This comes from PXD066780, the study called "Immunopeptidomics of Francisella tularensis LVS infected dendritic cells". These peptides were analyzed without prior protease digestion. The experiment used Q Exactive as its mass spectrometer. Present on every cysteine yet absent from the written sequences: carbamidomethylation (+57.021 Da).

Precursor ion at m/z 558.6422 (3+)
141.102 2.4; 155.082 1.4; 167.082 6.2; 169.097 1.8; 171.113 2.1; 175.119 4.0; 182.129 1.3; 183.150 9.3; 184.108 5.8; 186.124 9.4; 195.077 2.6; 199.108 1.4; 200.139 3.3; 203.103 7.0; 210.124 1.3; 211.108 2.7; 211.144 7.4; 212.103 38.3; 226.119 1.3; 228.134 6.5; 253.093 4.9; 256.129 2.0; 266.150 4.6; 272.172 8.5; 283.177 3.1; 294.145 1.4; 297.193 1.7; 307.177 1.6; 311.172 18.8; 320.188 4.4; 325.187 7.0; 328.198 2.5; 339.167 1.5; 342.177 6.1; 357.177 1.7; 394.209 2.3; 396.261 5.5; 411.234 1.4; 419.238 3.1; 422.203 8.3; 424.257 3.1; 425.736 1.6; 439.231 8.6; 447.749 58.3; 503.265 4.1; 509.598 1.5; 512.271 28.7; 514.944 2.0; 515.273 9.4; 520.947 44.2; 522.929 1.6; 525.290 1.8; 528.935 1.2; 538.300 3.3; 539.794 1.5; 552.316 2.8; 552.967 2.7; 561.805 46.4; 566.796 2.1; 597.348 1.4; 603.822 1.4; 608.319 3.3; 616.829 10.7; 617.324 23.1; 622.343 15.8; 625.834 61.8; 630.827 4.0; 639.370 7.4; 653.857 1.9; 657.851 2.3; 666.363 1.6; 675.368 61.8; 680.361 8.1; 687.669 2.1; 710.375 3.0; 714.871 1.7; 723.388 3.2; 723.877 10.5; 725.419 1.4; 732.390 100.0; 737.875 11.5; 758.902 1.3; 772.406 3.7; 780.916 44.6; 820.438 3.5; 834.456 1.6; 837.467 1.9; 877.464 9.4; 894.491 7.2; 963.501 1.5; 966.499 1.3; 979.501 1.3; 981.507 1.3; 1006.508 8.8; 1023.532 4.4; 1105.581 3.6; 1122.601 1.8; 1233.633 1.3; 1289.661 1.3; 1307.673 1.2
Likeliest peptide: LPNVQVEGPTPNRPR
ID confidence: confident
Elemental formula: C72H120N24O22
Calculated monoisotopic mass: 1672.9009 Da
Mass error: +2.3 ppm
Backbone bonds with an ion: 11 of 14
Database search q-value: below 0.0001
Protein's organism: Mus musculus
Precursor neutral mass: 1672.905 Da
Fragment matches: y1 (175.12) | y2 (272.17) | y5 (639.37) | y5^2 (320.19) | y7 (837.47) | y7^2 (419.24) | y8 (894.49) | y8^2 (447.75) | y9 (1023.53) | y9^2 (512.27) | y10 (1122.60) | y10^2 (561.81) | y11^2 (625.83) | y12^2 (675.37) | y13^2 (732.39) | y14^2 (780.92) | y14^3 (520.95) | b2 (211.14) | b3 (325.19) | b4 (424.26) | b5 (552.32) | y4-NH3 (525.29) | y5-NH3 (622.34) | y6-NH3 (723.39) | y7-NH3 (820.44) | y8-NH3 (877.46) | y8-NH3^2 (439.23) | y9-NH3 (1006.51) | y9-H2O^2 (503.27) | y10-NH3 (1105.58) | y11-NH3 (1233.63) | y11-H2O^2 (616.83) | y11-NH3^2 (617.32) | y12-H2O^2 (666.36) | y13-NH3^2 (723.88) | y14-NH3^2 (772.41) | b3-H2O (307.18) | a2 (183.15) | a3 (297.19) | a4 (396.26) | precursor-NH3^3 (552.97) | internal GP (155.08) | internal PT-CO (171.11) | internal PN-CO (184.11) | internal PT (199.11) | internal VQ-CO (200.14) | internal PN (212.10) | internal VQ (228.13) | internal GPT (256.13) | internal PNV (311.17) | internal QVE-H2O (339.17) | internal NVQ (342.18) | internal QVE (357.18) | internal PNVQV (538.30)